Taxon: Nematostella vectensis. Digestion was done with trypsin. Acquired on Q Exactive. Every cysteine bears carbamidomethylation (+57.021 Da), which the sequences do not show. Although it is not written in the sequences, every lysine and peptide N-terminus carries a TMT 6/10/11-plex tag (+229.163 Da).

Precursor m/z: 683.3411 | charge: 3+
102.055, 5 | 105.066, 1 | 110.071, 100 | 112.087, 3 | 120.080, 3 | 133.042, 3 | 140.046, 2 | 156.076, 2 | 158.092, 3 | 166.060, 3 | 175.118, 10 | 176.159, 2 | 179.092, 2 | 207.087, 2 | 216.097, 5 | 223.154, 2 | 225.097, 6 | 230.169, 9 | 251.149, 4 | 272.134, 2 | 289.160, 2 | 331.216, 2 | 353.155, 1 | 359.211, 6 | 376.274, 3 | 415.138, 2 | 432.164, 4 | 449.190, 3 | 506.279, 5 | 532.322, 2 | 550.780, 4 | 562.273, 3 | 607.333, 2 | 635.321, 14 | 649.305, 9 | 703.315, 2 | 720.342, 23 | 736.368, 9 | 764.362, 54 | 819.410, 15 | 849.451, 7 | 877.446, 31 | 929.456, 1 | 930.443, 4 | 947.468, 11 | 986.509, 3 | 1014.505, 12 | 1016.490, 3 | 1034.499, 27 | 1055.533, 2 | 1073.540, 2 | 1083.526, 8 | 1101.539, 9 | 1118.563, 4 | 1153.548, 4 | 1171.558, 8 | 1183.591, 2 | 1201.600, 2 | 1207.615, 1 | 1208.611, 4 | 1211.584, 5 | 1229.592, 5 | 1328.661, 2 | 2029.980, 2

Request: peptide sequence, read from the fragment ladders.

A precursor at m/z 683.3411 with charge 3+ means a neutral mass of 2047.001 Da.

The y ladder begins at 19.018 (water plus a proton) and is read from the C-terminus:
y1 175.118: +156.100 = R
y2 289.160: +114.042 = N
y3 449.190: +160.030 = C(+57.02)
y4 562.273: +113.083 = L/I
y5 649.305: +87.032 = S
y6 720.342: +71.037 = A
y7 819.410: +99.068 = V
y8 947.468: +128.058 = Q
y9 1034.499: +87.031 = S
y10 1171.558: +137.059 = H
Subtract the last y ion from the whole peptide (MH+): 876.45 = a gap of unknown composition

With a proton (1.007) as the starting point, the b ladder from the N-terminus reads:
b1 359.211: +358.204 = E with the terminal +229.16
b2 506.279: +147.068 = F
b3 635.321: +129.042 = E
b4 764.362: +129.041 = E
b5 877.446: +113.084 = L/I
b6 1014.505: +137.059 = H
b7 1101.539: +87.034 = S
b8 1229.592: +128.053 = Q
b9 1328.661: +99.069 = V

The peptide that matches is EFEEIHSQVASLCNR, with a calculated mass of 2047.000 Da. Telling L from I takes more than these masses.

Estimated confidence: 0.99
Annotation:
102.06 → Imm-E
110.07 → Imm-H
112.09 → Imm-R-NH3
120.08 → Imm-F
133.04 → Imm-C(cam)
158.09 → y1-NH3
175.12 → y1
216.10 → SQ internal
223.15 → IH-CO internal
225.10 → y3(2+)
230.17 → cleaved tag
251.15 → IH internal
272.13 → y2-NH3
289.16 → y2
331.22 → a1
353.16 → HSQ internal
359.21 → b1
432.16 → y3-NH3
449.19 → y3
506.28 → b2
562.27 → y4
635.32 → b3
649.31 → y5
703.32 → y6-NH3
720.34 → y6
736.37 → a4
764.36 → b4
819.41 → y7
849.45 → a5
877.45 → b5
929.46 → y8-H2O
930.44 → y8-NH3
947.47 → y8
986.51 → a6
1014.51 → b6
1016.49 → y9-H2O
1034.50 → y9
1073.54 → a7
1083.53 → b7-H2O
1101.54 → b7
1153.55 → y10-H2O
1171.56 → y10
1201.60 → a8
1211.58 → b8-H2O
1229.59 → b8
1328.66 → b9